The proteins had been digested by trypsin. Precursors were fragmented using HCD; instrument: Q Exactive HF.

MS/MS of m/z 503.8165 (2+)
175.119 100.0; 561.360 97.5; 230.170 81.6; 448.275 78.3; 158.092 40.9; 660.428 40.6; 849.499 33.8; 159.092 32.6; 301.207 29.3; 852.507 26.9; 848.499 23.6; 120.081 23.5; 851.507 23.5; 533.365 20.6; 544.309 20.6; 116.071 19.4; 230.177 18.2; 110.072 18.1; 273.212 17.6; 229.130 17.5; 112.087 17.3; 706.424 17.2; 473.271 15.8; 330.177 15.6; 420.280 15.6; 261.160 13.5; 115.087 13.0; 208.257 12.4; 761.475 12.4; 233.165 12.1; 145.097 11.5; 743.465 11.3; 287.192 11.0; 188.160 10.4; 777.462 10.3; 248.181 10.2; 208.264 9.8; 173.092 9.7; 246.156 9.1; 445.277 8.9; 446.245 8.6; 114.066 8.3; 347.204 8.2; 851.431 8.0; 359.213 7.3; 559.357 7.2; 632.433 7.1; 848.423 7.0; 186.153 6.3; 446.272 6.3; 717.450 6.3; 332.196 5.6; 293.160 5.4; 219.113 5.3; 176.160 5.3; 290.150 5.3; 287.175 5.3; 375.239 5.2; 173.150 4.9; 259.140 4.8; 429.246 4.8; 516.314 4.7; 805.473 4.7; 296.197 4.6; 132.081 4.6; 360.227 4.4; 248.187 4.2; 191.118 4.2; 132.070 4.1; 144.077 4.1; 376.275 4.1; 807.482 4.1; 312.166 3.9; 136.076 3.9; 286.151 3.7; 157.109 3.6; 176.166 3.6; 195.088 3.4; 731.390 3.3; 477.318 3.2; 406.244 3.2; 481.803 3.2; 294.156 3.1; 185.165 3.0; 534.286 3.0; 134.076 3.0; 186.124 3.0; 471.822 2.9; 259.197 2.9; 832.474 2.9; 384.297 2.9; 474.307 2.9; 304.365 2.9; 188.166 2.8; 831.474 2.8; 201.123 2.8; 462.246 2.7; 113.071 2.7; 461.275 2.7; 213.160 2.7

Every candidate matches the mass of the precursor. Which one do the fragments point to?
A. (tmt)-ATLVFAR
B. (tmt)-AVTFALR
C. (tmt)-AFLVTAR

C, peptide (tmt)-AFLVTAR.

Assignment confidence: high, 99%
Fragment matches: 175.119 y1; 561.360 b3; 230.170 intact tag; 448.275 b2; 158.092 y1-NH3; 660.428 b4; 301.207 b1; 120.081 immonium F; 533.365 a3; 273.212 a1; 229.130 y2-NH3; 112.087 immonium R-NH3; 706.424 y6; 330.177 y3-NH3; 420.280 a2; 261.160 internal-FL; 761.475 b5; 233.165 internal-FL-CO; 145.097 internal-TA-CO; 743.465 b5-H2O; 173.092 internal-TA; 246.156 y2; 347.204 y3; 559.357 y5; 632.433 a4; 446.272 y4; 429.246 y4-NH3; 360.227 internal-FLV; 157.109 y1-H2O; 185.165 internal-LV-CO; 201.123 internal-VT; 461.275 internal-FLVT; 213.160 internal-LV